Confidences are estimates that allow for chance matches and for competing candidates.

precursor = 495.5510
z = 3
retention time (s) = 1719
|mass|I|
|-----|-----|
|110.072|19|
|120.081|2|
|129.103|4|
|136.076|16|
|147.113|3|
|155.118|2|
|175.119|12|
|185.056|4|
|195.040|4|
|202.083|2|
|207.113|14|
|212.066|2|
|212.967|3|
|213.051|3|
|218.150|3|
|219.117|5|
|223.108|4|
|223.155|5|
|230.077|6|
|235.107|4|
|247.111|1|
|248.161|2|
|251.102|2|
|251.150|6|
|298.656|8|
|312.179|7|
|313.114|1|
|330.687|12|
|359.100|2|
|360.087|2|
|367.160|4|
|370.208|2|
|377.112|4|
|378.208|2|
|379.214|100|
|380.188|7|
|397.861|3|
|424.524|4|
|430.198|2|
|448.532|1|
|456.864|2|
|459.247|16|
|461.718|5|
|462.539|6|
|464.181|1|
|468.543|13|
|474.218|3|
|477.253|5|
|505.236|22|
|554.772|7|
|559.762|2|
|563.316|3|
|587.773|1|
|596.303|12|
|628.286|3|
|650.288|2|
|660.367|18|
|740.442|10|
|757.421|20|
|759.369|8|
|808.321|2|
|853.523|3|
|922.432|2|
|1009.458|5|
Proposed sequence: DNM[Oxidation]VSYYHFHR - confident, 99%
PTMs: oxidation on M3
Elemental formula: C66H89N19O19S
Monoisotopic mass: 1483.6303 Da
Measured neutral mass: 1483.631 Da
Peak identities: 175.119 [y1], 312.179 [y2], 459.247 [y3], 596.303 [y4], 298.656 [y4++], 759.369 [y5], 380.188 [y5++], 922.432 [y6], 461.718 [y6++], 1009.458 [y7], 505.236 [y7++], 554.772 [y8++], 628.286 [y9++], 230.077 [b2], 377.112 [b3], 212.066 [b2-H2O], 213.051 [b2-NH3], 313.114 [b3-CH4SO], 359.100 [b3-H2O], 360.087 [b3-NH3], 202.083 [a2], 474.218 [p-CH4SO+++], 110.072 [Imm-H], 120.081 [Imm-F], 136.076 [Imm-Y]

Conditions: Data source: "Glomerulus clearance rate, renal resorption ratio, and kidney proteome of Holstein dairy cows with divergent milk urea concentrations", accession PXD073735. The sample material stems from Bos taurus. The protease used was trypsin. The measurements were made on Q Exactive HF.